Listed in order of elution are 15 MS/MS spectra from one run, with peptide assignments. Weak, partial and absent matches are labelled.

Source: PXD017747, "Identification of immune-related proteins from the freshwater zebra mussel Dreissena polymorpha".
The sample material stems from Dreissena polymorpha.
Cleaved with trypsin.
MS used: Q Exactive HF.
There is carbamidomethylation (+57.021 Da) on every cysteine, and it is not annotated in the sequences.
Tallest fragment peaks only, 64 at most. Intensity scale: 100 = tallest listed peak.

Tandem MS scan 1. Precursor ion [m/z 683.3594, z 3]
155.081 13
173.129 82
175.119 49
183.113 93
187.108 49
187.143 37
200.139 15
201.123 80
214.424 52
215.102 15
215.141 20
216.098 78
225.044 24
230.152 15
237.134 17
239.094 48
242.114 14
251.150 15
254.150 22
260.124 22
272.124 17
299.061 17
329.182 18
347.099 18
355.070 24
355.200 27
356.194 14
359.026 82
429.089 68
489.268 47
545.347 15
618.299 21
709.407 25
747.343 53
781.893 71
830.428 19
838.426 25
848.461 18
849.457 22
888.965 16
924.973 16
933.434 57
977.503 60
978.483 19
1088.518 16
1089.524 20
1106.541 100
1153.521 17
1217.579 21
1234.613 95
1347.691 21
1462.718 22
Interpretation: LSATITNIQEESSENKRK
Confidence: 0.75
Next best: another sequence or form [0.25]
Precursor neutral mass: 2047.056 Da
Matched peaks:
m/z 545.347: y4
m/z 848.461: y7 +SSE
m/z 977.503: y8 +E
m/z 1106.541: y9 +E
m/z 1234.613: y10 +Q
m/z 1347.691: y11 +I
m/z 781.893: y13++ +TN
m/z 838.426: y14++ +I
m/z 888.965: y15++ +T
m/z 201.123: b2 +LS
m/z 329.182: y5-NH3++
m/z 1088.518: y9-H2O
m/z 1089.524: y9-NH3
m/z 1217.579: y10-NH3
m/z 183.113: b2-H2O
m/z 254.150: b3-H2O
m/z 355.200: b4-H2O
m/z 173.129: a2
m/z 187.143: int(TI-CO)
m/z 215.141: int(TI)
m/z 216.098: int(TN)
m/z 242.114: int(SAT-H2O)
m/z 260.124: int(SAT)
m/z 356.194: int(NIQ)

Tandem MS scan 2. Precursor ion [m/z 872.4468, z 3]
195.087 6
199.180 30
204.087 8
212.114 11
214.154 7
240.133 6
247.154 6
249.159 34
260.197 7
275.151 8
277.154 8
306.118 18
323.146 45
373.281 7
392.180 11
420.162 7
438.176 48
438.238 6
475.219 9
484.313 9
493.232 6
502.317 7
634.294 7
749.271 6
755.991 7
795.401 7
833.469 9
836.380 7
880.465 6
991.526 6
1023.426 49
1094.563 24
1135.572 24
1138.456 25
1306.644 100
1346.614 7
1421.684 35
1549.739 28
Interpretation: LLKEIGNHDLGCGAGSGTTTEEILK selected as M+2
Confidence: 0.90
PTMs: only the fixed ones
Explained intensity: 15%
Protein's organism: Dreissena polymorpha
Precursor neutral mass: 2614.319 Da (M+2 peak)
Order taken from the database: L1-E4, I5-A14, G15-S16, G17-T18, T19-E21, L24-K25
Matched peaks:
m/z 260.197: y2 +LK
m/z 373.281: y3 +I
m/z 502.317: y4 +E
m/z 833.469: y7 +TTE
m/z 991.526: y9 +GT
m/z 1135.572: y11 +GS
m/z 484.313: b4
m/z 199.180: a2

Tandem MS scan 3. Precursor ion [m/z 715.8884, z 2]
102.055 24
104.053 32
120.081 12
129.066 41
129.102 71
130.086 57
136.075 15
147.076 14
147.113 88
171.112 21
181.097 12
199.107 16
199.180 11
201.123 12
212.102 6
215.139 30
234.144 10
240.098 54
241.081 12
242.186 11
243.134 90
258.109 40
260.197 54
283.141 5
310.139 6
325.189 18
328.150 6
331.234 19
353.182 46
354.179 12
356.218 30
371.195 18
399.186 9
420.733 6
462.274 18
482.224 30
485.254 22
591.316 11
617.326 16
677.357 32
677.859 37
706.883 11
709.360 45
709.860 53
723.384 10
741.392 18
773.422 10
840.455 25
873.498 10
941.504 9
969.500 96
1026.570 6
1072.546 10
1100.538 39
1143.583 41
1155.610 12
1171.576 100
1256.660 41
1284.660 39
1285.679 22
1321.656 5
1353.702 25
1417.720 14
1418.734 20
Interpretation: EVNRELVEMALK
Confidence: 0.75
Next best: another sequence or form [0.25]
Precursor neutral mass: 1429.762 Da
Matched peaks:
m/z 147.113: y1 +K
m/z 260.197: y2 +L
m/z 331.234: y3 +A
m/z 462.274: y4 +M
m/z 591.316: y5 +E
m/z 741.392: b6
m/z 371.195: b6++
m/z 840.455: b7 +V
m/z 420.733: b7++
m/z 969.500: b8 +E
m/z 485.254: b8++
m/z 1100.538: b9 +M
m/z 1171.576: b10 +A
m/z 1284.660: b11 +L
m/z 129.102: y1-H2O
m/z 130.086: y1-NH3
m/z 242.186: y2-H2O
m/z 723.384: b6-H2O
m/z 102.055: a1
m/z 201.123: a2
m/z 941.504: a8
m/z 1072.546: a9
m/z 1143.583: a10
m/z 1256.660: a11
m/z 706.883: p-H2O++
m/z 215.139: int(EL-CO)
m/z 243.134: int(EL)
m/z 104.053: M immonium

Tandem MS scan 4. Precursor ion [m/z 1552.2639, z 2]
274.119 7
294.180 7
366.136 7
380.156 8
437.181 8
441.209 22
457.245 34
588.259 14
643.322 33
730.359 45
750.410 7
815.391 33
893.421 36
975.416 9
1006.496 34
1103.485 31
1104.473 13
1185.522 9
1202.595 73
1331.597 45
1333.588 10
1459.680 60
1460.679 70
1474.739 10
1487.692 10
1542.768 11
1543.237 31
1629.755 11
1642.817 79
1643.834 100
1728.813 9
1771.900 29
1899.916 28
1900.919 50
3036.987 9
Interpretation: no peptide assigned
Precursor neutral mass: 3102.513 Da

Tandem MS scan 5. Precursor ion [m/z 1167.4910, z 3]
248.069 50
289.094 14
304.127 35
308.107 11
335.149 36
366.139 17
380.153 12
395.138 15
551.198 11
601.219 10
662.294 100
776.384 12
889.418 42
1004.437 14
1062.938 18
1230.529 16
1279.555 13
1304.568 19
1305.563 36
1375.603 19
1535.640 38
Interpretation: SCFCQDGSVGLYTCQSICAHYDNLPTECR selected as M+2
Confidence: 0.85
Next best: another sequence or form [0.15]
PTMs: only the fixed ones
Explained intensity: 76%
Protein's organism: Dreissena polymorpha
Precursor neutral mass: 3499.451 Da (M+2 peak)
Order taken from the database: S1-C2, C4-Y12, T13-I17, H20-Y21, N23-L24, P25-E27, C28-R29
Matched peaks:
m/z 335.149: y2 +CR
m/z 662.294: y5 +PTE
m/z 889.418: y7 +NL
m/z 1004.437: y8 +D
m/z 1304.568: y10 +HY
m/z 1375.603: y11 +A
m/z 1535.640: y12 +C
m/z 1062.938: y17++
m/z 248.069: b2 +SC
m/z 395.138: b3 +F
m/z 289.094: int(CQ)
m/z 308.107: int(CF)
m/z 1305.563: y10 iso1

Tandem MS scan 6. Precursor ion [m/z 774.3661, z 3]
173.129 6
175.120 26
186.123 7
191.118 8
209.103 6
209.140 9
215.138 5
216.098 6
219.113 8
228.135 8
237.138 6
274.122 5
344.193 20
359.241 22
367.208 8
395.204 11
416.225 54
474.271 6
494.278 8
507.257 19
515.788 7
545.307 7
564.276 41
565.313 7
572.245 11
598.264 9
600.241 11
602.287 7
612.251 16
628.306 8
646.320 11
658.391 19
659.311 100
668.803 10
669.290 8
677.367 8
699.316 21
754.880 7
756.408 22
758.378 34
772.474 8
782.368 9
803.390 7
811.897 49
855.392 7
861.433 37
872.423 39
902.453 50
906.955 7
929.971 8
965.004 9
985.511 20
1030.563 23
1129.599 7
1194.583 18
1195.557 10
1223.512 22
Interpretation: none found
Precursor neutral mass: 2320.076 Da

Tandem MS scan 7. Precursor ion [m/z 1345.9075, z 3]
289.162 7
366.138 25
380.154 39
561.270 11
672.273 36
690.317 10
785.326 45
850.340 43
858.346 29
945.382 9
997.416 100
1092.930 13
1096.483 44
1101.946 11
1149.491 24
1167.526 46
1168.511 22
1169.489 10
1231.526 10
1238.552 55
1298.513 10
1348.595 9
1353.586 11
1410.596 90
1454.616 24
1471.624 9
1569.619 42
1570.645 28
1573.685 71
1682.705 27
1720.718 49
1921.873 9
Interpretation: SFGQDHWSSHEGVDIGTGCGSLFYGDAAVFCENTGNR selected as M+1
Confidence: 0.99
PTMs: only the fixed ones
Explained intensity: 87%
Protein's organism: Dreissena polymorpha
Precursor neutral mass: 4034.701 Da (M+1 peak)
Order taken from the database: S1-H6, S9-H10, G12-V13, G16-L22, N33-G35, N36-R37
Matched peaks:
m/z 289.162: y2 +NR
m/z 561.270: y5 +NTG
m/z 690.317: y6 +E
m/z 850.340: y7 +C
m/z 997.416: y8 +F
m/z 1096.483: y9 +V
m/z 1167.526: y10 +A
m/z 1238.552: y11 +A
m/z 1353.586: y12 +D
m/z 1410.596: y13 +G
m/z 1573.685: y14 +Y
m/z 1720.718: y15 +F
m/z 672.273: b6
m/z 858.346: b7 +W
m/z 945.382: b8 +S
m/z 1169.489: b10 +SH
m/z 1298.513: b11 +E
m/z 1454.616: b13 +GV
m/z 1569.619: b14 +D
m/z 785.326: b14++
m/z 1682.705: b15 +I
m/z 1231.526: b23++
m/z 1149.491: y10-H2O
m/z 1168.511: y22-NH3++
m/z 1092.930: b21-NH3++

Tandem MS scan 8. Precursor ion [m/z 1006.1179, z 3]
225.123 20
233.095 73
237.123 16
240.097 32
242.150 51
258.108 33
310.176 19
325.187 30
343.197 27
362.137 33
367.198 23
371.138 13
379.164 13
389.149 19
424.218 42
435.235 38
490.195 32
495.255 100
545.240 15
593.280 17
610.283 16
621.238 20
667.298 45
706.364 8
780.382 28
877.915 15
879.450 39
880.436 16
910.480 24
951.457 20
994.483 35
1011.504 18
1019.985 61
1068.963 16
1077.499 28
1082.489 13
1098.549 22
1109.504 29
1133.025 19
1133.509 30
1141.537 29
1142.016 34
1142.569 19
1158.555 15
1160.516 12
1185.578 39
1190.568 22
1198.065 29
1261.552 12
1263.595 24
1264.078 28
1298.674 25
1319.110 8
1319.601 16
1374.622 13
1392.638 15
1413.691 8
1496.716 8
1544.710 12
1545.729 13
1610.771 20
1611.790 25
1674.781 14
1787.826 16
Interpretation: TMEQMIQDHFLFRNDDDVLGDAGGYK selected as M+1
Confidence: 0.70
Next best: TMEQMIQ(deam)DHFLFRNDDDVLGDAGGYK [0.20]
The extra dalton could be deamidation or an isotope peak.
Protein's organism: Dreissena polymorpha
Precursor neutral mass: 3015.332 Da (M+1 peak)
Matched peaks (top candidate):
m/z 310.176: y2 +YK
m/z 367.198: y3 +G
m/z 424.218: y4 +G
m/z 495.255: y5 +A
m/z 610.283: y6 +D
m/z 667.298: y7 +G
m/z 780.382: y8 +L
m/z 879.450: y9 +V
m/z 994.483: y10 +D
m/z 1109.504: y11 +D
m/z 877.915: y16++
m/z 951.457: y17++ +F
m/z 1019.985: y18++ +H
m/z 1077.499: y19++ +D
m/z 1141.537: y20++ +Q
m/z 1198.065: y21++ +I
m/z 1263.595: y22++ +M
m/z 233.095: b2 +TM
m/z 362.137: b3 +E
m/z 490.195: b4 +Q
m/z 621.238: b5 +M
m/z 1261.552: b10
m/z 1374.622: b11 +L
m/z 1068.963: b17++
m/z 1133.025: y20-NH3++
m/z 1319.110: y23-NH3++
m/z 240.097: int(EQ-H2O)
m/z 242.150: int(IQ)
m/z 258.108: int(EQ)
m/z 371.138: int(MEQ-H2O)
m/z 389.149: int(MEQ)
m/z 1319.601: y23-NH3++ iso1

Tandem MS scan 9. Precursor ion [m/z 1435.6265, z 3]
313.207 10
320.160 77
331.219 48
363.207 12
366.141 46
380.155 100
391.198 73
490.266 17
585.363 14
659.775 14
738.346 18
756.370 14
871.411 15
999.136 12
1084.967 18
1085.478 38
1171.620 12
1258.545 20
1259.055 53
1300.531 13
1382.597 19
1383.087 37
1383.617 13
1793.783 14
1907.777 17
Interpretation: GYVAVIDGGSACAWDQHPSYPQFIYSDMNSDDFYDRR selected as M+2
Confidence: 0.80
Next best: GYVAVIDGGSACAWDQ(deam)HPSYPQFIYSDMNSDDFYDRR selected as M+1 [0.05]; another sequence or form [0.15]
The extra dalton could be deamidation or an isotope peak.
Protein's organism: Dreissena polymorpha
Precursor neutral mass: 4303.858 Da (M+2 peak)
Matched peaks (top candidate):
m/z 331.219: y2 +RR
m/z 756.370: y5 +FYD
m/z 871.411: y6 +D
m/z 659.775: y10++
m/z 1084.967: y17++
m/z 1258.545: y20++ +PSY
m/z 320.160: b3 +GYV
m/z 391.198: b4 +A
m/z 490.266: b5 +V
m/z 313.207: y2-H2O
m/z 1300.531: y10-H2O
m/z 1382.597: y22-NH3++
m/z 1383.617: b25-NH3++
m/z 1259.055: y20++ iso1
m/z 1383.087: y22-NH3++ iso1

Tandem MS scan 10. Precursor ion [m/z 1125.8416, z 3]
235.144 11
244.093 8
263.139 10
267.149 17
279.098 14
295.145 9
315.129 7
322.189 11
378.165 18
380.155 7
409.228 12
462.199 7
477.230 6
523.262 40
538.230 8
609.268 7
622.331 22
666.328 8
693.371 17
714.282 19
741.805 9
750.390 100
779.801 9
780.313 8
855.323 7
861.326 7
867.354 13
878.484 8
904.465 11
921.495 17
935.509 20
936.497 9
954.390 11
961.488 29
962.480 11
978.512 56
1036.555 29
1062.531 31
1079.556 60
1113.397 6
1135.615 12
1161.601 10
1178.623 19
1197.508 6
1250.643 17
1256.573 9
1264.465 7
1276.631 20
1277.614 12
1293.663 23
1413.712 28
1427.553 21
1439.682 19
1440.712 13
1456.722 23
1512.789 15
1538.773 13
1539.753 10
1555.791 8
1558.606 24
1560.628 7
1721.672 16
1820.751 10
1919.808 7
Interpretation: FFNEAEESKDDDMYVVYDVTGK(carb)GAVNSFR
Confidence: 0.90
PTMs: carbamylation on K22
Explained intensity: 74%
Protein's organism: Dreissena polymorpha
Precursor neutral mass: 3374.503 Da
Order taken from the database: N3-E4, K9-D10, N26-S27, F28-R29
Matched peaks:
m/z 322.189: y2 +FR
m/z 523.262: y4 +NS
m/z 622.331: y5 +V
m/z 693.371: y6 +A
m/z 750.390: y7 +G
m/z 921.495: y8 +K(carb)
m/z 978.512: y9 +G
m/z 1079.556: y10 +T
m/z 1178.623: y11 +V
m/z 1293.663: y12 +D
m/z 1456.722: y13 +Y
m/z 1555.791: y14 +V
m/z 295.145: b2 +FF
m/z 538.230: b4 +NE
m/z 609.268: b5 +A
m/z 867.354: b7 +EE
m/z 954.390: b8 +S
m/z 1197.508: b10 +KD
m/z 1427.553: b12 +DD
m/z 714.282: b12++
m/z 1558.606: b13 +M
m/z 779.801: b13++
m/z 1721.672: b14 +Y
m/z 861.326: b14++
m/z 1820.751: b15 +V
m/z 1919.808: b16 +V
m/z 904.465: y8-NH3
m/z 961.488: y9-NH3
m/z 1062.531: y10-NH3
m/z 1161.601: y11-NH3
m/z 1276.631: y12-NH3
m/z 1439.682: y13-NH3
m/z 1538.773: y14-NH3
m/z 267.149: a2
m/z 235.144: int(YV-CO)
m/z 244.093: int(NE)
m/z 263.139: int(YV)
m/z 279.098: int(YD)
m/z 315.129: int(NEA)
m/z 378.165: int(VYD)
m/z 462.199: int(FNEA)

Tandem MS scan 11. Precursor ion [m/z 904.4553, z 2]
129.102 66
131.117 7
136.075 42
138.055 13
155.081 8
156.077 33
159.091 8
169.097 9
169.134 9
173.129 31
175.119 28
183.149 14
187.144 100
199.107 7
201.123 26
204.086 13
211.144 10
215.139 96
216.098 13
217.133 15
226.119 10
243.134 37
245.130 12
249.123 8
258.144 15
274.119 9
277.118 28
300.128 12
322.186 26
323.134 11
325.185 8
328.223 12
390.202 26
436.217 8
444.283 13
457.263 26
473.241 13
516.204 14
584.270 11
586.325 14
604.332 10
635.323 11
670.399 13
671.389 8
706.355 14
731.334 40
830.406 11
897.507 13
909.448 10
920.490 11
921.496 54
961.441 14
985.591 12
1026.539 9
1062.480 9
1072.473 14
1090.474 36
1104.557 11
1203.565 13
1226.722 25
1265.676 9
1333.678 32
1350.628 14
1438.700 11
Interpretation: TIIEFIEMVSKSEGSH selected as M+1
Confidence: 0.99
PTMs: none
Explained intensity: 39%
Protein's organism: Dreissena polymorpha
Precursor neutral mass: 1806.896 Da (M+1 peak)
Order taken from the database: T1-I2, S10-K11, S12-E13, G14-S15
Matched peaks:
m/z 156.077: y1 +H
m/z 300.128: y3 +GS
m/z 516.204: y5 +SE
m/z 731.334: y7 +SK
m/z 830.406: y8 +V
m/z 961.441: y9 +M
m/z 1090.474: y10 +E
m/z 1203.565: y11 +I
m/z 1350.628: y12 +F
m/z 215.139: b2 +TI
m/z 328.223: b3 +I
m/z 457.263: b4 +E
m/z 604.332: b5 +F
m/z 1072.473: y10-H2O
m/z 586.325: b5-H2O
m/z 187.144: a2
m/z 390.202: int(IEF)
m/z 473.241: int(IEMV)

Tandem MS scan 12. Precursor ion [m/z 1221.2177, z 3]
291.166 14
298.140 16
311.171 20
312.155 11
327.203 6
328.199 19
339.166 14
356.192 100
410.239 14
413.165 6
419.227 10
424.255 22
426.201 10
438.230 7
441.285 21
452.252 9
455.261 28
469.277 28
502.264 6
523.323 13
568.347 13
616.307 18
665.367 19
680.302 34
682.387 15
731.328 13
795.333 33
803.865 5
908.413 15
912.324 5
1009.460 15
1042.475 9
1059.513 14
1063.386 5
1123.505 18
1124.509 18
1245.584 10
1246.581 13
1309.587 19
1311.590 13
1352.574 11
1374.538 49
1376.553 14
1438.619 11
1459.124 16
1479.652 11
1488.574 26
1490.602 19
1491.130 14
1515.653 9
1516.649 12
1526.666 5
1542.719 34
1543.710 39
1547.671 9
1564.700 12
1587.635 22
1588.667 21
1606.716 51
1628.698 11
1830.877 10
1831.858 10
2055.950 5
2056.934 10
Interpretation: IGGQIVNPDVMMSDFSGGIDPAEWNTLDNM(ox)QSGK with a sodium ion in place of a proton (+21.982 Da); the site is not settled
Confidence: 0.40
Next best: another sequence or form [0.60]
Precursor neutral mass: 3660.631 Da
Matched peaks:
m/z 291.166: y3 +SGK
m/z 419.227: y4 +Q
m/z 680.302: y6 +NM(ox)
m/z 795.333: y7 +D
m/z 908.413: y8 +L
m/z 1009.460: y9 +T
m/z 1123.505: y10 +N
m/z 1309.587: y11 +W
m/z 1438.619: y12 +E
m/z 1606.716: y14 +PA
m/z 803.865: y14++
m/z 1490.602: y27++
m/z 356.192: b4
m/z 469.277: b5 +I
m/z 568.347: b6 +V
m/z 682.387: b7 +N
m/z 1479.652: b14
m/z 502.264: y5-CH4SO
m/z 616.307: y6-CH4SO
m/z 731.328: y7-CH4SO
m/z 1059.513: y10-CH4SO
m/z 1245.584: y11-CH4SO
m/z 1542.719: y14-CH4SO
m/z 1588.667: y29-NH3++
m/z 339.166: b4-NH3
m/z 452.252: b5-NH3
m/z 665.367: b7-NH3
m/z 328.199: a4
m/z 441.285: a5
m/z 298.140: int(PAE)
m/z 311.171: int(VNP)
m/z 312.155: int(PDV)
m/z 327.203: int(IVN)
m/z 413.165: int(DPAE)
m/z 424.255: int(IVNP)
m/z 426.201: int(VNPD)
m/z 455.261: int(QIVN)
m/z 1124.509: y10 iso1
m/z 1246.581: y11-CH4SO iso1
m/z 1543.710: y14-CH4SO iso1

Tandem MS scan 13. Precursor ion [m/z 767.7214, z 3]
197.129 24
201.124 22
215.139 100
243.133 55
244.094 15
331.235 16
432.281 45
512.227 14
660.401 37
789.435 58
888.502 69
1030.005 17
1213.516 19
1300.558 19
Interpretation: LENENYLISDSLVELDTALK with a sodium ion in place of a proton (+21.982 Da); the site is not settled
Confidence: 0.40
Next best: another sequence or form [0.60]
Precursor neutral mass: 2300.142 Da
Matched peaks:
m/z 331.235: y3 +ALK
m/z 432.281: y4 +T
m/z 660.401: y6 +LD
m/z 789.435: y7 +E
m/z 888.502: y8 +V
m/z 1030.005: y18++
m/z 243.133: b2 +LE
m/z 1213.516: b10
m/z 1300.558: b11 +S
m/z 215.139: a2
m/z 201.124: int(IS)
m/z 244.094: int(EN)

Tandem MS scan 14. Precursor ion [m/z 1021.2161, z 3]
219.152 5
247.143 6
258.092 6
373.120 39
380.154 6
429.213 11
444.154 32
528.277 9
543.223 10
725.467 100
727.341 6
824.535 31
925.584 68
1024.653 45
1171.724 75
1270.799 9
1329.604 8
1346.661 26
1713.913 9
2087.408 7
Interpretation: VSGANVITGQAANYPCDAVFVTVPLNILR selected as M+2
Confidence: 0.90
PTMs: only the fixed ones
Explained intensity: 94%
Protein's organism: Dreissena polymorpha
Precursor neutral mass: 3060.626 Da (M+2 peak)
Order taken from the database: V1-N5, I7-Y14, P15-A18, P24-R29
Matched peaks:
m/z 725.467: y6
m/z 824.535: y7 +V
m/z 925.584: y8 +T
m/z 1024.653: y9 +V
m/z 1171.724: y10 +F
m/z 1270.799: y11 +V
m/z 1713.913: y15
m/z 429.213: b5
m/z 528.277: b6 +V
m/z 1346.661: b14
m/z 247.143: int(VF)
m/z 258.092: int(PC)
m/z 373.120: int(PCD)
m/z 444.154: int(PCDA)
m/z 543.223: int(PCDAV)

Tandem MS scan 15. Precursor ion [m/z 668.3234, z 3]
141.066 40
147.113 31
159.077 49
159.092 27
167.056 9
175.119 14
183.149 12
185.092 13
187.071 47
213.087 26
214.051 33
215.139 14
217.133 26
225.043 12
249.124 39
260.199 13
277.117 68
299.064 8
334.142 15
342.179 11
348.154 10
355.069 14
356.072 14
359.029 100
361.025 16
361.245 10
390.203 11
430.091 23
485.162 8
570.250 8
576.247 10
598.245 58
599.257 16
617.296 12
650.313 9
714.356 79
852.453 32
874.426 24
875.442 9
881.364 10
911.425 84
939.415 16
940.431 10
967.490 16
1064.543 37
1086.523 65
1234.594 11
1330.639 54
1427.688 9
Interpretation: no peptide assigned
Precursor neutral mass: 2001.948 Da